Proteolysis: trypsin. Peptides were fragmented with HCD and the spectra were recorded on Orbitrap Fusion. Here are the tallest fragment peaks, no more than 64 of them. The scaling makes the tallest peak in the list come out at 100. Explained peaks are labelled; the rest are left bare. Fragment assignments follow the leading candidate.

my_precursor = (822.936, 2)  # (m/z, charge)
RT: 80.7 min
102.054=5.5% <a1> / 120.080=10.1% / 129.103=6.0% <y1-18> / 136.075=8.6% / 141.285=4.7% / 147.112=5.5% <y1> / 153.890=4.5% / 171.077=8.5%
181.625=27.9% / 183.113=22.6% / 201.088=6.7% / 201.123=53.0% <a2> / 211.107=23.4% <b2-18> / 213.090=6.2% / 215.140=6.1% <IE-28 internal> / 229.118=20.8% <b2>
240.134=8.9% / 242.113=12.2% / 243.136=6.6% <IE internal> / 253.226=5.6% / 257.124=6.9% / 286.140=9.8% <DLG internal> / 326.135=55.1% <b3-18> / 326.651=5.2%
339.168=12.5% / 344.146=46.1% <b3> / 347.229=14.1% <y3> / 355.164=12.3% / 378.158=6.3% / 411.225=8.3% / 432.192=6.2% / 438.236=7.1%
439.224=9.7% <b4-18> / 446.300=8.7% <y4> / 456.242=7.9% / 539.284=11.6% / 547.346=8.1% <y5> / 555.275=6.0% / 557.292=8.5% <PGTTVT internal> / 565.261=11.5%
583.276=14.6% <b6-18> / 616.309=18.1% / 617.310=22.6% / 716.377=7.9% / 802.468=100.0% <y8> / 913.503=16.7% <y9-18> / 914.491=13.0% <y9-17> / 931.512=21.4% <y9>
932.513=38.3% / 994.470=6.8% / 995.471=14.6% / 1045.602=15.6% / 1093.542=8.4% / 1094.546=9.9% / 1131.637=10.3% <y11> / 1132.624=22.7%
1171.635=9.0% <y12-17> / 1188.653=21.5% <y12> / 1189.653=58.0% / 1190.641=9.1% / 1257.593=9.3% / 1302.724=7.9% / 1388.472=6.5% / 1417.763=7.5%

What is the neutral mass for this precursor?
It is 1643.857 Da, since (m/z − 1.00728) × 2 gives that value.

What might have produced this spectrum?
EVDLGSIEPGTTVTVK
Conf.: 99%

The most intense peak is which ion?
It is y8 at m/z 802.468: the last 8 residues (PGTTVTVK), charge 1+.

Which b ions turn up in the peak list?
b2 and b3.

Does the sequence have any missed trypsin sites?
None were missed.

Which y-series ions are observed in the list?
y1, y3, y4, y5, y8, y9, y11 and y12.